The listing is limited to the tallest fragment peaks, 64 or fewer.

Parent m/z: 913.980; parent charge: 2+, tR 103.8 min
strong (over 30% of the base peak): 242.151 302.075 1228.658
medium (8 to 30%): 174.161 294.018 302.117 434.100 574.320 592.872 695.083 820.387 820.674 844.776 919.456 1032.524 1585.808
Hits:
* IQLDEPVLVMDLEGQK (prob. 90%)
Modifications: none | Formula: C80H135N19O27S | Calculated mass: 1825.9496 Da | Matched intensity: 58% | Cleavages seen: 6 of 15 | Specificity: one end was not made by the enzyme | Residues the ladder does not order: I1-Q2, L3-E5, P6-V7, M10-D11, L12-K16
Interpreted peaks: 242.151 [b2+]; 1228.658 [y11+]; 1585.808 [y14+]; 919.456 [y8+]; 1032.524 [y9+]; 820.387 [y7+]; 574.320 [y5+]

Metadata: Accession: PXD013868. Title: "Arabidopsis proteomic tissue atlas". The material is from Arabidopsis thaliana. Sample details: strain: Columbia-0; genotype: wild type. Digestion of the proteins employed trypsin. Fragmentation was carried out by HCD, with Q Exactive HF as the instrument.